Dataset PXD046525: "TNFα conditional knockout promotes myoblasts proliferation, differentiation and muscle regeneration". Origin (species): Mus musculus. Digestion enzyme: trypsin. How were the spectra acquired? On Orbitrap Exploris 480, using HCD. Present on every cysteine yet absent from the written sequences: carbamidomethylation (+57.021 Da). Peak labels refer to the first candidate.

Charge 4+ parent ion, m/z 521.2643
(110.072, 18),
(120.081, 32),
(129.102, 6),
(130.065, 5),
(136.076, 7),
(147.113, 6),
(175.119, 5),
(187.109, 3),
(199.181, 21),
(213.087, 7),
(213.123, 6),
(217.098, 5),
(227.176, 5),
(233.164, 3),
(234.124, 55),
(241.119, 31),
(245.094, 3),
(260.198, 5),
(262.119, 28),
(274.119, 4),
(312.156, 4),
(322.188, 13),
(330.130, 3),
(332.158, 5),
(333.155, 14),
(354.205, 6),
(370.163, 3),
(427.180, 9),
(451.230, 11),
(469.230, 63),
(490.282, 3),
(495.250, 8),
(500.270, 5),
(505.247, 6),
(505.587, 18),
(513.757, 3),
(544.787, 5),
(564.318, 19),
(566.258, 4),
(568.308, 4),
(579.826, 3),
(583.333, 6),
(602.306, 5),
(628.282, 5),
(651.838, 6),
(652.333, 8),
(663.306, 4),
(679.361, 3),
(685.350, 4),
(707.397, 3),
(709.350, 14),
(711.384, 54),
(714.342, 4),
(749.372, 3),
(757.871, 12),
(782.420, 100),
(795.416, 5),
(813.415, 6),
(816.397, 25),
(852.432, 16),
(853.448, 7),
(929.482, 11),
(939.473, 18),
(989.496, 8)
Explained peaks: 147.113 [y1 +K], 260.198 [y2 +L], 583.333 [y4 +WH], 795.416 [y6 +PD], 852.432 [y7 +G], 989.496 [y8 +H], 495.250 [y8++], 544.787 [y9++ +V], 602.306 [y10++ +D], 651.838 [y11++ +V], 709.350 [y12++ +D], 757.871 [y13++ +P], 505.587 [y13+++], 241.119 [b2 +(+26.02)-VD], 354.205 [b3 +I], 469.230 [b4 +D], 568.308 [b5 +V], 129.102 [y1-H2O], 749.372 [y13-NH3++], 213.123 [a2], 312.156 [int. DVP], 330.130 [int. DVD], 451.230 [int. VDVH], 110.072 [immonium H]
Leading candidate: (+26.02)-VDIDVPDVDVHGPDWHLK
Confidence in the match: good, 90%
Organism: Mus musculus